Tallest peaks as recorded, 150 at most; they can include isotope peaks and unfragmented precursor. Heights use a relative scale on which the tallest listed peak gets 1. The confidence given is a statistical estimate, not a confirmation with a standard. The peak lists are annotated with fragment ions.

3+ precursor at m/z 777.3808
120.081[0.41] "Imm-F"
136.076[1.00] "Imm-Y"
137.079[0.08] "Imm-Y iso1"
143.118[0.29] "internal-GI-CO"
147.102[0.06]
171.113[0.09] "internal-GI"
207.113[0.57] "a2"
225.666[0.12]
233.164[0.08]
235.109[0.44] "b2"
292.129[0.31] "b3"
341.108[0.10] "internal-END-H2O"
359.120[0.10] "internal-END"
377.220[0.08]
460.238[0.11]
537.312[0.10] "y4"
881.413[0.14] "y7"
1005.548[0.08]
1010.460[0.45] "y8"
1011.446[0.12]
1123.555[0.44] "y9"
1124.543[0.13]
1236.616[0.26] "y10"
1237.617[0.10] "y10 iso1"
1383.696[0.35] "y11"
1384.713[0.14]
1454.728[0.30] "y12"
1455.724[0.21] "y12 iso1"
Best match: YAGIENDIAFLIENDDSFRK [90%]
Chemical formula: C104H156N26O35; Error: -0.9 ppm; Explained intensity: 86%; Backbone bonds with an ion: 9 of 19; Measured neutral mass: 2329.121 Da; Order taken from the database: Y1-A2, I4-I8, N14-D16, S17-K20

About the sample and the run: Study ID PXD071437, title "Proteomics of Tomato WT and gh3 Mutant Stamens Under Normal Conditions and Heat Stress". Source organism: Solanum lycopersicum. Experimental condition: strain: Micro-Tom; material: stamens from 10 mm floral buds. Protein digestion was performed with trypsin. The peptides were measured on Q Exactive.